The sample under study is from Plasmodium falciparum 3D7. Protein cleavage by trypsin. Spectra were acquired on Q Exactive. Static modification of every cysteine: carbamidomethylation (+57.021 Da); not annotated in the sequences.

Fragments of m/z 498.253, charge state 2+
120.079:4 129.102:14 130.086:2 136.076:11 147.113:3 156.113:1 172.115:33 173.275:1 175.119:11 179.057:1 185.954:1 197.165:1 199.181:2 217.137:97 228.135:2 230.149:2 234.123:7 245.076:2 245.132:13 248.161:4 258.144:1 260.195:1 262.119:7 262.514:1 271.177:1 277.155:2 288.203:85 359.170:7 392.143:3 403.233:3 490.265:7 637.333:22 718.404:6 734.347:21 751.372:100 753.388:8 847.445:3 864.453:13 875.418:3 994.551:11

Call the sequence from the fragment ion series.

Precursor m/z 498.253 at 2+ works out to 994.491 Da neutral mass.

Here is the y series, read from the C-terminus and starting from water plus a proton (19.018):
y1 175.119: +156.101 = R
y2 288.203: +113.084 = L/I
y3 403.233: +115.030 = D
y4 490.265: +87.032 = S
y5 637.333: +147.068 = F
y6 751.372: +114.039 = N
y7 864.453: +113.081 = L/I
Last y ion to whole peptide (MH+): 131.05 = M

Series: b; read from: N-terminus; start: a proton (1.007):
b2 245.132: +244.125 = possibly F + P, or L/I + M (order not shown)
b3 359.170: +114.038 = N

Answer: the peptide is MINFSDIR, with calculated mass 994.491 Da. The ladders do not distinguish L from I.

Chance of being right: 0.99
Explained peaks:
mz,ion
120.079,imm(F)
175.119,y1
217.137,a2
228.135,int IN
234.123,int NF-CO
245.132,b2
262.119,int NF
271.177,y2-NH3
288.203,y2
359.170,b3
403.233,y3
490.265,y4
637.333,y5
734.347,y6-NH3
751.372,y6
847.445,y7-NH3
864.453,y7